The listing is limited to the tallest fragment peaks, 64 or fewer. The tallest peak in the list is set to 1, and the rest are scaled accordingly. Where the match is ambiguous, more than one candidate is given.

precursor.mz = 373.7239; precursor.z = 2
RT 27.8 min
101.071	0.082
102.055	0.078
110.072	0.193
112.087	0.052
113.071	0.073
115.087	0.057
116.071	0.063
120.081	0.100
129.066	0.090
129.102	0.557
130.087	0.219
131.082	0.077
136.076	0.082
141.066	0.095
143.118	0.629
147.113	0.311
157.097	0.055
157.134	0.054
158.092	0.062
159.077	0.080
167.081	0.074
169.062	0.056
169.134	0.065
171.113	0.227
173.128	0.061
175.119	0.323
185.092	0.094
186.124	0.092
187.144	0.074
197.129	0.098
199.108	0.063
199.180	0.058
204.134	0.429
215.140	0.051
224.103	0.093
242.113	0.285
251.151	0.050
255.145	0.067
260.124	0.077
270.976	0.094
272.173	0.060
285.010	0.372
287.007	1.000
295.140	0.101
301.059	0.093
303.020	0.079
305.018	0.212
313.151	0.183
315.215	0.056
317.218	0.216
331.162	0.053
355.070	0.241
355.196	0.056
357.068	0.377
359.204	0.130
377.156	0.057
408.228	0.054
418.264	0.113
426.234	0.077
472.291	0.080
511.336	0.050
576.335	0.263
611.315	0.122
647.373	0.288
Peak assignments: 147.113 = y1, 204.134 = y2, 317.218 = y3, 418.264 = y4, 576.335 = y6, 647.373 = y7, 171.113 = b2, 129.102 = y1-H2O, 130.087 = y1-NH3, 186.124 = y2-H2O, 143.118 = a2, 242.113 = int. GTT-H2O, 260.124 = int. GTT, 331.162 = int. AGTT
What it could be:
  VAGTTIGK 99%
Monoisotopic mass: 745.4334 Da
Precursor mass error: -0.2 ppm
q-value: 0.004
Neutral mass: 745.433 Da
Order taken from the database: G3-T4

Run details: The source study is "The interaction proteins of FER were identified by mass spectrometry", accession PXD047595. The sample under study is from Arabidopsis thaliana. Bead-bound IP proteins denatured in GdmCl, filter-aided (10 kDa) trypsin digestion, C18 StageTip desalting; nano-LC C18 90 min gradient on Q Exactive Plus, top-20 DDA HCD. The proteins underwent trypsin digestion. The spectra come from Q Exactive Plus, and fragmentation was by HCD.